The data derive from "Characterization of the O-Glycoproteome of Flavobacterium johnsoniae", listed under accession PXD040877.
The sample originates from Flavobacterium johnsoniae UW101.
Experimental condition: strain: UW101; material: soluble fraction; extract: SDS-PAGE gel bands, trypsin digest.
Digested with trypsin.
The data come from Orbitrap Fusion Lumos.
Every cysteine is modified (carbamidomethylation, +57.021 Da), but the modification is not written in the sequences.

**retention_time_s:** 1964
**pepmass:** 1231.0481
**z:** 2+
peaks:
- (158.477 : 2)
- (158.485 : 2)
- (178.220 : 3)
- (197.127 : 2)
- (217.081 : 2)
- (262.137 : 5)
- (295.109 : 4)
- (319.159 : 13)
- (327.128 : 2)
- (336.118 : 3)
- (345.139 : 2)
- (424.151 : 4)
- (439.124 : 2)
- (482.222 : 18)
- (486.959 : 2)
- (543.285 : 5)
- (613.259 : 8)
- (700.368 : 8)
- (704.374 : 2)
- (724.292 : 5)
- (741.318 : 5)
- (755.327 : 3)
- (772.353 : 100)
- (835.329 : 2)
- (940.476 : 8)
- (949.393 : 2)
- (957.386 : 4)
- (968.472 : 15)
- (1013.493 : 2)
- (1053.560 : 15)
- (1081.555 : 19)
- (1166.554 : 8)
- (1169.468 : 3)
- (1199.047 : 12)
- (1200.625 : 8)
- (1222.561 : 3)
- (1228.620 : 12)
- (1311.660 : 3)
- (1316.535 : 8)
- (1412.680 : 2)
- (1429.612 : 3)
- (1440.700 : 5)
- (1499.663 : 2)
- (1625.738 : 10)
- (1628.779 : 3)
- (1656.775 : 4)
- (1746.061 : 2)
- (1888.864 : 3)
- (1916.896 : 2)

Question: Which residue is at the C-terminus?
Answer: That is lysine (K).

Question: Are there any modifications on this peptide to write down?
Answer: Yes, report oxidation on M12.

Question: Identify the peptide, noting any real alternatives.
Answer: SAIRDNDPVIFM(ox)ESEQMYGDK
Match confidence: high, 99%
Not ruled out: none

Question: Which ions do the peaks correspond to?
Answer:
ion	m/z
int PV	197.13
int ES	217.08
y_2	262.14
int FM(ox)	295.11
y_3	319.16
int NDP	327.13
int YGD	336.12
int SEQ	345.14
int FM(ox)E	424.15
y_4	482.22
b_5	543.29
y_5	613.26
y_6-NH3	724.29
y_6	741.32
b_7-NH3	755.33
b_7	772.35
a_9	940.48
y_8	957.39
b_9	968.47
a_10	1053.56
b_10	1081.56
y_10-CH4SO	1169.47
precursor-CH4SO++	1199.05
a_11	1200.63
b_11	1228.62
b_12-CH4SO	1311.66
y_11-CH4SO	1316.54
y_12-CH4SO	1429.61
b_13-CH4SO	1440.70
y_14-CH4SO	1625.74
b_15-CH4SO	1656.78

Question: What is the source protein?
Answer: Transketolase, central region (Fjoh_1475, A5FJW2), residues 160 to 180.